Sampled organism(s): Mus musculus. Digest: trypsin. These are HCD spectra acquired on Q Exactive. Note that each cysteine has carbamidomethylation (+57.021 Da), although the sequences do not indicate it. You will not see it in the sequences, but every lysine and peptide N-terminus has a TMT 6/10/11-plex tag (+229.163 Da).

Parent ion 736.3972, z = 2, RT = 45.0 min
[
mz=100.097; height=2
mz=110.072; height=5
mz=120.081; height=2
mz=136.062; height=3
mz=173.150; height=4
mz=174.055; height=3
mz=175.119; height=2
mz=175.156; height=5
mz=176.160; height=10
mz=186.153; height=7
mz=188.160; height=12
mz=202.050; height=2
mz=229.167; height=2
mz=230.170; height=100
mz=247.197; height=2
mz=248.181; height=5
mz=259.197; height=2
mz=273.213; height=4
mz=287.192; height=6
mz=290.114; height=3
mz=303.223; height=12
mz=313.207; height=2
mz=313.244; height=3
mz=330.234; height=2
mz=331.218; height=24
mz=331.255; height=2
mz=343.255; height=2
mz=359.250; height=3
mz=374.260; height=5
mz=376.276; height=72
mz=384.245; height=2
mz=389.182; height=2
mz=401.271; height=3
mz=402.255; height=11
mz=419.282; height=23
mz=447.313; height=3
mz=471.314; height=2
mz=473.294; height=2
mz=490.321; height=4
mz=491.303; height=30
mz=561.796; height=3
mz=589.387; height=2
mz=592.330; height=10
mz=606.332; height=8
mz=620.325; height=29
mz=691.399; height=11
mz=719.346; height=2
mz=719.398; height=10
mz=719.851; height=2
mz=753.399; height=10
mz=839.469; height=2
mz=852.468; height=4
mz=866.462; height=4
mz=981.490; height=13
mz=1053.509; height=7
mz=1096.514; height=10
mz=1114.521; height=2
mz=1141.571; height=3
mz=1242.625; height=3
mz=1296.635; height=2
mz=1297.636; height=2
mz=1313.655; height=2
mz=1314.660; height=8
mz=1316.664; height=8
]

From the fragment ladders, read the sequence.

The precursor sits at m/z 736.3972 with charge 2+, so the neutral mass is 1470.780 Da.

Take water plus a proton (19.018) as the start and read the y series from the C-terminus:
y1 376.276: +357.258 = K(+229.16)
y2 491.303: +115.027 = D
y3 606.332: +115.029 = D
y4 753.399: +147.067 = F
y5 852.468: +99.069 = V
y? 1141.571: +289.103 = a stretch that the mass alone does not identify
Interval from the last y ion to the full peptide (MH+): 330.22 = T with the terminal +229.16

b fragments, read from the N-terminus, starting with one proton (1.007):
b1 331.218: +330.211 = T with the terminal +229.16
b2 402.255: +71.037 = A
b? 620.325: +218.070 = a gap (could be A + M(+15.99), or M + S, in either order)
b? 719.398: +99.073 = V
b? 866.462: +147.064 = F
b? 981.490: +115.028 = D
b? 1096.514: +115.024 = D
Spacing between the final b ion and MH+ minus water: 357.26 = K(+229.16)

What the steps support is TA<218.070>VFDDK; they leave the rest open.

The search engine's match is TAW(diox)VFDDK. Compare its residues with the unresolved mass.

W(diox) weighs 218.069, for the gap of 218.070.
Total: 1470.776 Da calculated, 1470.780 Da from the precursor.

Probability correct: 90%
Peak labels: F immonium 120.081 | intact tag 230.170 | int(AW(diox)) 290.114 | a1 303.223 | b1 331.218 | y1-NH3 359.250 | a2 374.260 | y1 376.276 | b2-H2O 384.245 | int(AW(diox)V) 389.182 | b2 402.255 | y2-H2O 473.294 | y2 491.303 | a3 592.330 | y3 606.332 | b3 620.325 | a4 691.399 | b4 719.398 | y4 753.399 | y5 852.468 | b5 866.462 | b6 981.490 | y6-NH3 1053.509 | b7 1096.514 | y7 1141.571